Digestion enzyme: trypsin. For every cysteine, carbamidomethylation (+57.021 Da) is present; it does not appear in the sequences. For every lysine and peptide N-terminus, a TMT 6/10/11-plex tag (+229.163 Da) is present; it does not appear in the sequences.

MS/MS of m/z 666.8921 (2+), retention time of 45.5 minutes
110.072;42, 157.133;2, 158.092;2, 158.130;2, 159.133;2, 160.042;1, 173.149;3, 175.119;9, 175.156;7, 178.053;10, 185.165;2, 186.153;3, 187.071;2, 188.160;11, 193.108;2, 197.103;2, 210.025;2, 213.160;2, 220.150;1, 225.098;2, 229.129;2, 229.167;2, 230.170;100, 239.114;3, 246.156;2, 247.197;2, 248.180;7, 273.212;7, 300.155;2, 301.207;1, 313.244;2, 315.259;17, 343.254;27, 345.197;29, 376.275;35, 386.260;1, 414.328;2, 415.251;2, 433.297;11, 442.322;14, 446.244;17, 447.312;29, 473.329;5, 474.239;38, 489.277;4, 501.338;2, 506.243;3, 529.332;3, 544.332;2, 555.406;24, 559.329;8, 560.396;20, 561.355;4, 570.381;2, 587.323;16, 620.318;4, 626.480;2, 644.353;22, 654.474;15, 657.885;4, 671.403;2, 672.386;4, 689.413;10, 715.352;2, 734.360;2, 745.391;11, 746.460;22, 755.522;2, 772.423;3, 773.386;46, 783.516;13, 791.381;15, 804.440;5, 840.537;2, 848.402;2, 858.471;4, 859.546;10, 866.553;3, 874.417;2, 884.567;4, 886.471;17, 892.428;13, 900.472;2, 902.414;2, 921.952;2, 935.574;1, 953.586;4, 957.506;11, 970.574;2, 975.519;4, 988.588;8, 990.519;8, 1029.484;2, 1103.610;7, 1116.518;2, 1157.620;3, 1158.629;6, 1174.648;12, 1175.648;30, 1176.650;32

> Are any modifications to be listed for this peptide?
Nope.

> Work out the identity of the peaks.
376.275 is y1 | 447.312 is y2 | 560.396 is y3 | 746.460 is y5 | 859.546 is y6 | 988.588 is y7 | 345.197 is b1 | 474.239 is b2 | 587.323 is b3 | 773.386 is b5 | 886.471 is b6 | 957.506 is b7 | 970.574 is y7-H2O | 446.244 is a2 | 559.329 is a3 | 745.391 is a5 | 858.471 is a6 | 657.885 is p-H2O^2 | 300.155 is internal-ELG | 230.170 is cleaved tag

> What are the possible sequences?
DELGEIAK (prob. 99%)
Likely interfering peptide: IVLVETSHTGNMGSVAR (3+), giving 175.119 is y1 | 246.156 is y2 | 442.322 is b2 | 489.277 is y5 | 555.406 is b3 | 620.318 is y6 | 654.474 is b4 | 734.360 is y7 | 783.516 is b5 | 791.381 is y8 | 884.567 is b6 | 892.428 is y9 | 1029.484 is y10 | 1116.518 is y11